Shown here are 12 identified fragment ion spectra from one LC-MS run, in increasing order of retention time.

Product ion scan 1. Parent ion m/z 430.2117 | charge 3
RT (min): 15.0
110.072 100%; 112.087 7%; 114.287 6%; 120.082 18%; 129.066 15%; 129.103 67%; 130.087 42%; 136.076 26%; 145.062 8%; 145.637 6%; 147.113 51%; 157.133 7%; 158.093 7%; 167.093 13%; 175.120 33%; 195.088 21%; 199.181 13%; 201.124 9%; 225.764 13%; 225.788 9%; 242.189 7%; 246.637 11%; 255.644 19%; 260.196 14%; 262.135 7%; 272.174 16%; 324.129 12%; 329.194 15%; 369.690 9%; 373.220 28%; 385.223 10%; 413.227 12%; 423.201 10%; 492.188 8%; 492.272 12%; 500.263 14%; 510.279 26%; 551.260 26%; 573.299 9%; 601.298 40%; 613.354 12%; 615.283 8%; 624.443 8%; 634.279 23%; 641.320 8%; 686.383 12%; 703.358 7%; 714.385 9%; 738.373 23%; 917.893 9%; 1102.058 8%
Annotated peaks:
110.072	imm(H)
175.120	y(1)
373.220	y(3)
510.279	y(4)
551.260	b(6)
738.373	y(6)
255.644	y(4)++
272.174	y(2)
129.066	b(2)
324.129	int GHE
492.272	y(4)-H2O
246.637	y(4)-H2O++
423.201	int GHEV
369.690	y(6)++
641.320	y(5)
158.093	a(3)
112.087	imm(R-NH3)
Best match: GAGHEVPMHTPR (firm, 99%)

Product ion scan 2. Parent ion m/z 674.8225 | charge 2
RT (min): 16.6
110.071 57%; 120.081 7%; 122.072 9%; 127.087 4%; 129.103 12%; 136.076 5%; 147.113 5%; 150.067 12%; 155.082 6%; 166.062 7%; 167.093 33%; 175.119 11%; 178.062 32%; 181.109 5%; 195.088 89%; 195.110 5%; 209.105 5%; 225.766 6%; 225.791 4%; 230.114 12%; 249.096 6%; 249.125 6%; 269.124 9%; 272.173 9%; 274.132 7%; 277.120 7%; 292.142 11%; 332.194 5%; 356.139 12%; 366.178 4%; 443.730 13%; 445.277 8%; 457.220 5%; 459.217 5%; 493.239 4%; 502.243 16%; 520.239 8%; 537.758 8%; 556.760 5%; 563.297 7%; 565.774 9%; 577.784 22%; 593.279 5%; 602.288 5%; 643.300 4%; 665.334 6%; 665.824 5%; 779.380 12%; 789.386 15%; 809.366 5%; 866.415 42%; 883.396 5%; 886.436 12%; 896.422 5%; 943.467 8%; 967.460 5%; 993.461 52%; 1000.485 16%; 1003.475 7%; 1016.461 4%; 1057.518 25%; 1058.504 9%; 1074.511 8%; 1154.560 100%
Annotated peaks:
1154.560	y(11)
195.088	b(2)
110.071	imm(H)
167.093	a(2)
1057.518	y(10)
577.784	y(11)++
1000.485	y(9)
789.386	y(6)
443.730	y(7)++
886.436	y(7)
292.142	b(3)
175.119	y(1)
272.173	y(2)
269.124	int PGGG
943.467	y(8)
563.297	y(4)
274.132	b(3)-H2O
155.082	int PG
665.824	prec-H2O++
136.076	imm(Y)
366.178	int PGGGP
127.087	int PG-CO
Best match: GHPGGGPPEYQPR (firm, 99%)
Likely co-fragmented peptide: FEAHSNQQFSR, charge 2, m/z 675.81; its peaks: b(2) 277.120, y(5) 665.334, y(6) 779.380, y(7) 866.415, y(8) 1003.475, y(9) 1074.511

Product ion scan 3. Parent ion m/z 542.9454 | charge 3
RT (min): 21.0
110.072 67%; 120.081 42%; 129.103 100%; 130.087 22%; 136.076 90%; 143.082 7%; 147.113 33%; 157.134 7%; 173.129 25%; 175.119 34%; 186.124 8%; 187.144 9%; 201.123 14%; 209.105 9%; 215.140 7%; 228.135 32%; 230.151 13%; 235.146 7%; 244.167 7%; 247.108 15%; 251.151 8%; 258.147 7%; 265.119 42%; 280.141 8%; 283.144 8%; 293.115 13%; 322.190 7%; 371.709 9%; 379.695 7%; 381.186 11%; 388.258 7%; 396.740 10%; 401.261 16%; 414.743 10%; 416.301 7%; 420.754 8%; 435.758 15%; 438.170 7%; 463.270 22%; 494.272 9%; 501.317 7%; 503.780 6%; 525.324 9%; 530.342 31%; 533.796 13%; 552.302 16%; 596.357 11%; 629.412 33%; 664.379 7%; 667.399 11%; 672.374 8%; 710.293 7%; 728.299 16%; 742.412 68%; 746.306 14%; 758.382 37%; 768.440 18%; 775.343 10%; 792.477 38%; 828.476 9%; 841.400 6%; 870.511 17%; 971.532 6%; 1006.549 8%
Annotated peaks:
129.103	y(1)-H2O
110.072	imm(H)
120.081	imm(F)
147.113	y(1)
130.087	y(1)-NH3
768.440	y(7)
728.299	b(7)-H2O
746.306	b(7)
667.399	y(6)
596.357	y(5)
525.324	y(4)
280.141	int AAH
388.258	y(3)
258.147	y(2)-NH3
322.190	int AHI
841.400	b(8)-H2O
Best match: FGDHTSTITAAHIQK (firm, 99%)

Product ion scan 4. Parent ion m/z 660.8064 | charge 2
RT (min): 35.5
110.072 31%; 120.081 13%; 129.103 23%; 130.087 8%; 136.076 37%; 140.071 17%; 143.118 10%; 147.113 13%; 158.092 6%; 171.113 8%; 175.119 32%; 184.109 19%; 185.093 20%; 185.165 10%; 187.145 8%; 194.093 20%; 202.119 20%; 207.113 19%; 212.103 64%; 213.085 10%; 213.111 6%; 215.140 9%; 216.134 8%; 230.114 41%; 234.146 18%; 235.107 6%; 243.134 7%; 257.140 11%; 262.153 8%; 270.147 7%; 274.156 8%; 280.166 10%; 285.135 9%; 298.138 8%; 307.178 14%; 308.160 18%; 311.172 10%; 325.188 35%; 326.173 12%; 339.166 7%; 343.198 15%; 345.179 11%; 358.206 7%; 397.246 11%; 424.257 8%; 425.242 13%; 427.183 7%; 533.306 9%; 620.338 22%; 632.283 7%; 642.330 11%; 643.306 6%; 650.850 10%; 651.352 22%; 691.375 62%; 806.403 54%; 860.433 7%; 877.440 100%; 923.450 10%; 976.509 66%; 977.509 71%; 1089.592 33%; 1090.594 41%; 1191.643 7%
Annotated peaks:
136.076	imm(Y)
129.103	y(1)-H2O
207.113	a(2)
147.113	y(1)
120.081	imm(F)
923.450	y(9)
130.087	y(1)-NH3
235.107	b(2)
Best match: AYYGAVEEFSGK (good, 90%)
Likely co-fragmented peptide: QTIVADASSALSR, charge 2, m/z 659.85; its peaks: y(1) 175.119, b(2) 230.114, y(2) 262.153, b(3) 343.198, y(5) 533.306, y(6) 620.338, y(7) 691.375, y(8) 806.403, y(9) 877.440, y(10) 976.509, y(11) 1089.592

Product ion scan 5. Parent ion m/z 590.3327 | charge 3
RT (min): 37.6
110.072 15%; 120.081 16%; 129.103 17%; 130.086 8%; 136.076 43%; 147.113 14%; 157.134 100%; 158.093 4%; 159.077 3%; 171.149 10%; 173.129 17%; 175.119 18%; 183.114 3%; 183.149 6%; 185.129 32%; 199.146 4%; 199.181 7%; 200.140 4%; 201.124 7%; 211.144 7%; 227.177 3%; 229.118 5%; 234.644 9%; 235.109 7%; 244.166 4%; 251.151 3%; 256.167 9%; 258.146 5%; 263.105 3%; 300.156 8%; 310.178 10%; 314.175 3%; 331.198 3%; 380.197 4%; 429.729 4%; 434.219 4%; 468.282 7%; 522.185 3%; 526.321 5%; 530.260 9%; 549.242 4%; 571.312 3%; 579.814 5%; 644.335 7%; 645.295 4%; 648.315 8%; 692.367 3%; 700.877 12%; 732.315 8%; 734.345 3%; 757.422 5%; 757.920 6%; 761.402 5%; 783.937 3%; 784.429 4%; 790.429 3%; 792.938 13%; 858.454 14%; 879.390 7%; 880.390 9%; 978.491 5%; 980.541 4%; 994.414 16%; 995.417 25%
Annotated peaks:
157.134	a(2)
185.129	b(2)
175.119	y(1)
110.072	imm(H)
792.938	y(13)++
700.877	y(11)++
234.644	y(3)++
256.167	b(3)
468.282	y(3)
644.335	y(10)++
757.920	y(12)++ iso1
579.814	y(9)++
757.422	y(12)++
380.197	int LEH
158.093	y(1)-NH3
784.429	y(13)-NH3++
692.367	y(11)-NH3++
783.937	y(13)-H2O++
Best match: ALAILEHLVEPDHRR (firm, 99%)

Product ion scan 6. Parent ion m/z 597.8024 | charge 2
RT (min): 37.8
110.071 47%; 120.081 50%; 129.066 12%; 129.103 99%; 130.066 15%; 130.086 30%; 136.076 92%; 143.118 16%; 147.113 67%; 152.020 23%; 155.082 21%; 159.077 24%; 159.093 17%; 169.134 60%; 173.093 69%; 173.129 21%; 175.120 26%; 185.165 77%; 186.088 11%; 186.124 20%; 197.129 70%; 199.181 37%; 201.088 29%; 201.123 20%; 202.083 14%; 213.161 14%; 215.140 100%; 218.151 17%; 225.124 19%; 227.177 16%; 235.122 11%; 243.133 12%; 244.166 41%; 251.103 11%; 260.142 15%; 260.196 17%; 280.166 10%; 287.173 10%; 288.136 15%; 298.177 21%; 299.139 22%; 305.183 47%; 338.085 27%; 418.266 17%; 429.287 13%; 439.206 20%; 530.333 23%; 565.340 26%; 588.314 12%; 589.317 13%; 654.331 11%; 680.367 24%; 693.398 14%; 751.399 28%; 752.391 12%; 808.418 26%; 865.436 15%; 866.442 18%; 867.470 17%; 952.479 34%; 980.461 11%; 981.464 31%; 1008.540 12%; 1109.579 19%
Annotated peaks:
215.140	a(2)
129.103	y(1)-H2O
147.113	y(1)
120.081	imm(F)
305.183	y(3)
952.479	y(9)
130.086	y(1)-NH3
751.399	y(7)
565.340	y(5)
680.367	y(6)
201.123	y(2)-NH3
225.124	b(2)-H2O
418.266	y(4)
218.151	y(2)
865.436	y(8)
243.133	b(2)
287.173	y(3)-H2O
Best match: ELSNADFLSAK (firm, 99%)
Likely co-fragmented peptide: AEPVTWTSLDYTGKPK, charge 3, m/z 598.31; its peaks: b(2) 201.088, y(2) 244.166, y(5) 530.333, y(6) 693.398, y(7) 808.418, y(9) 1008.540, y(10) 1109.579

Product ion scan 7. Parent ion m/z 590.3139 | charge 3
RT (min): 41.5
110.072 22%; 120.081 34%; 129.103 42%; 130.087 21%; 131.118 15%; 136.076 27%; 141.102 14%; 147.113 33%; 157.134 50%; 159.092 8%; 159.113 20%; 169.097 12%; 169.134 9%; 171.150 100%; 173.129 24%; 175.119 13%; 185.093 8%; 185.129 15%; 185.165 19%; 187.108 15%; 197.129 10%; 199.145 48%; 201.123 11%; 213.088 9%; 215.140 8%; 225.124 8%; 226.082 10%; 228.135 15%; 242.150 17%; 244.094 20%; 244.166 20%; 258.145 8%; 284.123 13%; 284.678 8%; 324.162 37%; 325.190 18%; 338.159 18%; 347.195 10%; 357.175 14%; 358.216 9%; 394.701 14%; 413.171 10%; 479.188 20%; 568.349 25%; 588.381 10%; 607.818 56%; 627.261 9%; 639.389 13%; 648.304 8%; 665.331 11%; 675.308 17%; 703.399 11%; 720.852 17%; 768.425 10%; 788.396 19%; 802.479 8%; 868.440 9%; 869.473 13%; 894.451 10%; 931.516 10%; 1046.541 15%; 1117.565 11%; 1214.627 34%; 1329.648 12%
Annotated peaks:
171.150	a(2)
607.818	y(11)++
199.145	b(2)
129.103	y(1)-H2O
1214.627	y(11)
147.113	y(1)
130.087	y(1)-NH3
720.852	y(13)-NH3++
1046.541	y(9)
357.175	int IQD
284.123	int DPA
1329.648	y(12)
1117.565	y(10)
703.399	y(6)
665.331	y(12)++
347.195	y(3)
413.171	int PADE
588.381	y(5)
931.516	y(8)
627.261	int PADEVD
258.145	y(2)-H2O
802.479	y(7)
Best match: VVIQDPADEVDKLAEK (firm, 99%)

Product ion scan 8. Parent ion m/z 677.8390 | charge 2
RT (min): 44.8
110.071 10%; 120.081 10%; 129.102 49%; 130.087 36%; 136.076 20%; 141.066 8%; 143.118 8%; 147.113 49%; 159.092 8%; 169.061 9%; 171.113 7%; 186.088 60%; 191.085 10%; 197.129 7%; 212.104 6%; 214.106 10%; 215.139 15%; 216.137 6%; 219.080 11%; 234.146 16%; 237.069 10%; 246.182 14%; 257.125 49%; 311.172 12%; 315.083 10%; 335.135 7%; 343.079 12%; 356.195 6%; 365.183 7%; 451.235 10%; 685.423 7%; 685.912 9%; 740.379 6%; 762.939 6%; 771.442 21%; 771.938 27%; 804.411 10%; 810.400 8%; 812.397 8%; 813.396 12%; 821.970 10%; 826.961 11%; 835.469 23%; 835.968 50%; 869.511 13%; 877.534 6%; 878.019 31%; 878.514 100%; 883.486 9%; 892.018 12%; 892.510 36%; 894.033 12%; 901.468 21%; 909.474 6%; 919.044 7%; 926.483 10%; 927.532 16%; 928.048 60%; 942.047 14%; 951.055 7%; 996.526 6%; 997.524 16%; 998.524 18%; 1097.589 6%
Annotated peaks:
129.102	y(1)-H2O
147.113	y(1)
130.087	y(1)-NH3
234.146	y(2)
219.080	b(2)
191.085	a(2)
120.081	imm(F)
810.400	y(7)
909.474	y(8)
216.137	y(2)-H2O
Best match: M(ox)ANLVNFSLDSK (good, 90%)

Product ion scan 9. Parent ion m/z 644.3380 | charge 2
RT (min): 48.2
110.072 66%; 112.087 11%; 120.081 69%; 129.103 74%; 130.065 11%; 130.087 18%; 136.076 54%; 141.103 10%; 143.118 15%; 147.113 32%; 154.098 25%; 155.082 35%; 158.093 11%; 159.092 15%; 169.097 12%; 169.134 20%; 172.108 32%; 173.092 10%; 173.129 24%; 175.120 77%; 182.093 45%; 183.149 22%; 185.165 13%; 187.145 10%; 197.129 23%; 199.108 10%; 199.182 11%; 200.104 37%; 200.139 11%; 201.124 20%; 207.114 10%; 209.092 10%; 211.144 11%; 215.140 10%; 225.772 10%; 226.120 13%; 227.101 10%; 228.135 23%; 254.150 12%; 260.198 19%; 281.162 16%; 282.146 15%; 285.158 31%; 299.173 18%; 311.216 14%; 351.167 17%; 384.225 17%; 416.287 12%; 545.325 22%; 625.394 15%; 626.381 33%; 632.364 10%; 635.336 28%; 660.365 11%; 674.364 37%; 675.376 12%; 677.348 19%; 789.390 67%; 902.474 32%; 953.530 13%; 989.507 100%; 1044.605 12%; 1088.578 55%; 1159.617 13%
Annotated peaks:
989.507	y(8)
175.120	y(1)
789.390	y(6)
1088.578	y(9)
182.093	b(2)-H2O
674.364	y(5)
200.104	b(2)
902.474	y(7)
172.108	a(2)
635.336	prec-H2O++
545.325	y(4)
299.173	b(3)
281.162	b(3)-H2O
159.092	imm(W)
282.146	b(3)-NH3
1159.617	y(10)
158.093	y(1)-NH3
112.087	imm(R-NH3)
Best match: QAVSLDEALWR (firm, 99%)

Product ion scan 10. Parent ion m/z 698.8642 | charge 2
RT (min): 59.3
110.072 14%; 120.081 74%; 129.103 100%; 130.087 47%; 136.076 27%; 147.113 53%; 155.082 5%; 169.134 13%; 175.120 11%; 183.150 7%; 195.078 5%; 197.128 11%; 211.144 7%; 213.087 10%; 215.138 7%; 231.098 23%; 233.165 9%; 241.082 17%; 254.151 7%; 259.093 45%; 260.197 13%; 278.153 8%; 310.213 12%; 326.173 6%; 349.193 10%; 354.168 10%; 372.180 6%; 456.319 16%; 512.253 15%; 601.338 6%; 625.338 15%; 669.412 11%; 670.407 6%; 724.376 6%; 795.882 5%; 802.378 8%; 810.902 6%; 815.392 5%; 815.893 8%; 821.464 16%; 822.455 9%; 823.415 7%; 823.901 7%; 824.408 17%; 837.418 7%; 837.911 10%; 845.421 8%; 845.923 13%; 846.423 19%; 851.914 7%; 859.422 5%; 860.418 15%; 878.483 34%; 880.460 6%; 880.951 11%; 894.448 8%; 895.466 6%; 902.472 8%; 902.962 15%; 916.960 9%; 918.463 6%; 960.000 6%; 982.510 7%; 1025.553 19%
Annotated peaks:
129.103	y(1)-H2O
120.081	imm(F)
147.113	y(1)
130.087	y(1)-NH3
259.093	b(2)
878.483	y(8)
136.076	imm(Y)
231.098	a(2)
1025.553	y(9)
241.082	b(2)-H2O
821.464	y(7)
512.253	y(4)
625.338	y(5)
169.134	int PV-CO
310.213	int PVL
197.128	int PV
349.193	y(3)
354.168	b(3)-H2O
278.153	y(2)
254.151	int GPV
372.180	b(3)
155.082	int GP
Best match: EELFGPVLYAMK (firm, 99%)

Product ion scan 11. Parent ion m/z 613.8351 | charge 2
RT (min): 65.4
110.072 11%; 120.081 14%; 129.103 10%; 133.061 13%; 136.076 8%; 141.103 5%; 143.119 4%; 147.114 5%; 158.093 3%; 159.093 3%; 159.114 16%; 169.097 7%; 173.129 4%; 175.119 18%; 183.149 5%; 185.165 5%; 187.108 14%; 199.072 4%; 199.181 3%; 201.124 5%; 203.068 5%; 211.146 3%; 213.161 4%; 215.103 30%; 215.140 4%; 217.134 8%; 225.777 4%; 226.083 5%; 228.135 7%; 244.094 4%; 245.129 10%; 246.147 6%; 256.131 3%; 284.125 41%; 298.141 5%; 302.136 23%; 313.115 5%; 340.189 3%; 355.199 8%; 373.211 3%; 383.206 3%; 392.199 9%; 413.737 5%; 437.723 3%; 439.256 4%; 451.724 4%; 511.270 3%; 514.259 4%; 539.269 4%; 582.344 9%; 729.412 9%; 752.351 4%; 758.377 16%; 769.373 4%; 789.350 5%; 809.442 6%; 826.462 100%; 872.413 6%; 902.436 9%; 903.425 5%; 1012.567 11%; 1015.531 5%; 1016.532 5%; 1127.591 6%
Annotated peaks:
826.462	y(6)
284.125	b(3)-H2O
215.103	b(2)
302.136	b(3)
175.119	y(1)
187.108	a(2)
120.081	imm(F)
1012.567	y(8)
245.129	int PF
729.412	y(5)
582.344	y(4)
392.199	int PFF
217.134	int PF-CO
809.442	y(6)-NH3
1127.591	y(9)
413.737	y(6)++
203.068	int DS
539.269	int PFFF
158.093	y(1)-NH3
Best match: VDSVPFFFLR (firm, 99%)
Likely co-fragmented peptide: KGHSYSEIINESVIESVDSLNPFMHAR, charge 5, m/z 612.71; its peaks: y(4) 514.259, y(6) 758.377, b(7) 789.350, b(8) 902.436, b(9) 1015.531

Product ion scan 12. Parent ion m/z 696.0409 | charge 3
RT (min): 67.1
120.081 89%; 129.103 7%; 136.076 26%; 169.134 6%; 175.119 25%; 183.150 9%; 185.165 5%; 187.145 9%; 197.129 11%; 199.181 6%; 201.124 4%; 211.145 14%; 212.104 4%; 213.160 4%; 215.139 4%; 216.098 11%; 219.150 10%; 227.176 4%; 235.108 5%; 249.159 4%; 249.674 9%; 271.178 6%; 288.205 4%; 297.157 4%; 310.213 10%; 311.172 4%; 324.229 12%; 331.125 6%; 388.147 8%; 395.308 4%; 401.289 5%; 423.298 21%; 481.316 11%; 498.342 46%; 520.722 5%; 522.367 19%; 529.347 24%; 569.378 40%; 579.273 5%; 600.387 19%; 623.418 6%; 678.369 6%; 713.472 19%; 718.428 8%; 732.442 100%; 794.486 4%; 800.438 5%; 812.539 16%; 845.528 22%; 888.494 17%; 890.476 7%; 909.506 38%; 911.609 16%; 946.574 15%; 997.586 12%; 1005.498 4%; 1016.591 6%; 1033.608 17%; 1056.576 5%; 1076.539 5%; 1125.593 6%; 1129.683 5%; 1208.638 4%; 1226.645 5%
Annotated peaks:
175.119	y(1)
529.347	y(5)
600.387	y(6)
713.472	y(7)
812.539	y(8)
911.609	y(9)
216.098	b(2)
331.125	b(3)
271.178	y(2)-NH3
401.289	y(3)
288.205	y(2)
Best match: SQDAAAGDGTTTVVVIAGALLR (good, 90%)

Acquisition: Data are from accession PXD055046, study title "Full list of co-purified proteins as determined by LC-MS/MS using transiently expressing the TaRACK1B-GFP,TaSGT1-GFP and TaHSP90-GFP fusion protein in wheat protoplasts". Organism of origin: Triticum aestivum. Conditions of this sample: material: protoplasts; genotype: transient expression of TaSGT1-GFP; treatment: bait TaSGT1-GFP; time: 16 h after transfection; extract: immunoprecipitation eluate. Enzyme: trypsin. Note that fragmentation was by HCD.